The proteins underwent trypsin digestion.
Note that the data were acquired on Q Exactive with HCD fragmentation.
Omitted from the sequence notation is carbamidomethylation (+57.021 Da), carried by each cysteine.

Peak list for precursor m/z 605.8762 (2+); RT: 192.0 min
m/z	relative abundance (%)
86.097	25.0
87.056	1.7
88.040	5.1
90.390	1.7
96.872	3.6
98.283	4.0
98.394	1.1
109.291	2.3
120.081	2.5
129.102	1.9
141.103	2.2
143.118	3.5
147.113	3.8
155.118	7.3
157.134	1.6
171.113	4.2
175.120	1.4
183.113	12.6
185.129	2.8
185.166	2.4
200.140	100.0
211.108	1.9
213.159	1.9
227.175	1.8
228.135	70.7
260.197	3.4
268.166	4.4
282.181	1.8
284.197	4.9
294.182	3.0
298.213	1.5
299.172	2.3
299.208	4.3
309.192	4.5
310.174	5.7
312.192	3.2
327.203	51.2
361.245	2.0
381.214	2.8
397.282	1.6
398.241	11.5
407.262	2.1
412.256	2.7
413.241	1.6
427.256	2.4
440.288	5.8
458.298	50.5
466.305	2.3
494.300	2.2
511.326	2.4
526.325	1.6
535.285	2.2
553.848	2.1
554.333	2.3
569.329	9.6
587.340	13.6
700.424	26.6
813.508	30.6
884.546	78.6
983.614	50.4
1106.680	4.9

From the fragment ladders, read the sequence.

For precursor m/z 605.8762 and charge 2+: neutral mass 1209.738 Da.

y ladder, starting at 19.018 for water plus a proton, read from the C-terminus:
y1 147.113: +128.095 = K
y2 260.197: +113.084 = L/I
y3 361.245: +101.048 = T
y4 458.298: +97.053 = P
y5 587.340: +129.042 = E
y6 700.424: +113.084 = L/I
y7 813.508: +113.084 = L/I
y8 884.546: +71.038 = A
y9 983.614: +99.068 = V
From the last y ion to the intact peptide (MH+): 227.13 = a gap that fits A + R, or L/I + N, or Q + V (order open)

Here is the b series, read from the N-terminus and starting from a proton (1.007):
b2 228.135: +227.128 = a gap that fits A + R, or L/I + N, or Q + V (order open)
b3 327.203: +99.068 = V
b4 398.241: +71.038 = A
b5 511.326: +113.085 = L/I

So far the sequence reads [227.128]VALLEPTLK, with masses in place of the unread parts. Mass does not tell L from I, so L stands for either.

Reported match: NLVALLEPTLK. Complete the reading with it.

227.128 Da is NL, whose residues add up to 227.127.
The whole peptide comes to 1209.733 Da, against 1209.738 measured.

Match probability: 99%
Interpreted peaks: 86.097 [immonium L/I] | 87.056 [a1] | 129.102 [y1-H2O] | 143.118 [VA-CO internal] | 147.113 [y1] | 157.134 [AL-CO internal] | 171.113 [VA internal] | 185.129 [AL internal] | 185.166 [LV-CO internal] | 200.140 [a2] | 211.108 [b2-NH3] | 213.159 [LV internal] | 227.175 [LL internal] | 228.135 [b2] | 260.197 [y2] | 284.197 [LVA internal] | 294.182 [PTL-H2O internal] | 298.213 [ALL internal] | 299.208 [a3] | 309.192 [b3-H2O] | 310.174 [b3-NH3] | 312.192 [PTL internal] | 327.203 [b3] | 361.245 [y3] | 381.214 [b4-NH3] | 397.282 [LVAL internal] | 398.241 [b4] | 407.262 [y7^2] | 427.256 [ALLE internal] | 440.288 [y4-H2O] | 458.298 [y4] | 494.300 [b5-NH3] | 511.326 [b5] | 569.329 [y5-H2O] | 587.340 [y5] | 700.424 [y6] | 813.508 [y7] | 884.546 [y8] | 983.614 [y9]